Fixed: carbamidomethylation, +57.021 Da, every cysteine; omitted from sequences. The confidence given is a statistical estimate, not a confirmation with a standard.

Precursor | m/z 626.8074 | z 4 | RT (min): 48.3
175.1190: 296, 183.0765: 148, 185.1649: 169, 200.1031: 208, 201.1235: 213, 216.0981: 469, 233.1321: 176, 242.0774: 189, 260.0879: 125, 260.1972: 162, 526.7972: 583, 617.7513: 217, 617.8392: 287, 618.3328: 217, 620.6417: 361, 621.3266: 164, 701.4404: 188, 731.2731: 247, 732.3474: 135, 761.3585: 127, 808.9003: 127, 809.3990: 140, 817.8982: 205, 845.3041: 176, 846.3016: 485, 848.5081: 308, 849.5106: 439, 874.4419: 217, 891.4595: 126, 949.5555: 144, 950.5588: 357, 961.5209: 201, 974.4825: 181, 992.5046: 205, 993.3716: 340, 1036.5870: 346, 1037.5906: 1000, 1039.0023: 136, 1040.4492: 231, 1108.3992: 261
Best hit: AQEVEAELLESHQEETQQLHR
Confidence: fairly high
Modified residues: none; Precursor error: +2.6 ppm; Share of listed intensity explained: 17%; Bond coverage: 7 of 20; Stretches of unproven order: A1-Q2, E3-V4, A6-E7, E10-H20
Peak assignments: y1+ = 175.1190; y14++ = 874.4419; b2+ = 200.1031; y13++ = 817.8982; y16++ = 974.4825; b2-NH3+ = 183.0765; y13-H2O++ iso1 = 809.3990; y17++ = 1039.0023; y12++ = 761.3585; y13-H2O++ = 808.9003

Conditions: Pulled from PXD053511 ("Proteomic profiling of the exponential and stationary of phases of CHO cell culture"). Sample: Cricetulus griseus. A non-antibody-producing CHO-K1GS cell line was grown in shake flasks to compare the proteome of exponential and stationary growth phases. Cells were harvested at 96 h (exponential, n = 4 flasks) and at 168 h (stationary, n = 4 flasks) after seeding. The protease used was trypsin. The mass spectrometer used was Orbitrap Eclipse, with HCD as the fragmentation method.